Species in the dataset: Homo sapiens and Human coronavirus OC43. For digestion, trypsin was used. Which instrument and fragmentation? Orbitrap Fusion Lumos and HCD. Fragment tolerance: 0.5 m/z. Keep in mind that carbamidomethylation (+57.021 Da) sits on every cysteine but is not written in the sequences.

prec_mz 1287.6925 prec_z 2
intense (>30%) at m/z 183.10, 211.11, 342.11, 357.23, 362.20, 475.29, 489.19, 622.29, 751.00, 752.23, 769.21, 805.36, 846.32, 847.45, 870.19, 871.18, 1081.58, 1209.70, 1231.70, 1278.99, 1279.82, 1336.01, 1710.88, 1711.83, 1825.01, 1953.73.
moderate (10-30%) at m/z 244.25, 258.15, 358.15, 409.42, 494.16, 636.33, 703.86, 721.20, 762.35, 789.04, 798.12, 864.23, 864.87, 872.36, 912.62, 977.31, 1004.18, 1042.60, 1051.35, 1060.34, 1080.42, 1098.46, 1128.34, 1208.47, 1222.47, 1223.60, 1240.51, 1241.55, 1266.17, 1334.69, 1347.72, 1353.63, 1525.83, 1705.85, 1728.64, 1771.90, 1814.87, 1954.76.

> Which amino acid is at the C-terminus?
Lysine (K)

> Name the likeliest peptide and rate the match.
RAELLGETPIQGSATSVLEFLSQK (confidence 99%)

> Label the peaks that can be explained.
357.23 b3; 362.20 y3; 622.29 y5; 1278.99 prec-H2O++; 475.29 y4; 870.19 b8; 752.23 b7-NH3; 211.11 b2-NH3; 1209.70 y23++; 1711.83 b17 iso1; 1710.88 b17; 769.21 b7; 1222.47 y11; 864.23 y7; 1208.47 b11; 358.15 b3 iso1; 258.15 y2-NH3; 1223.60 y11 iso1; 977.31 b19++; 912.62 b18++; 1334.69 b13-H2O; 1080.42 b10

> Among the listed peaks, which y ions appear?
y3, y4, y5, y7, y11 and y23.

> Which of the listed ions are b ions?
b3, b7, b8, b10, b11, b17, b18 and b19.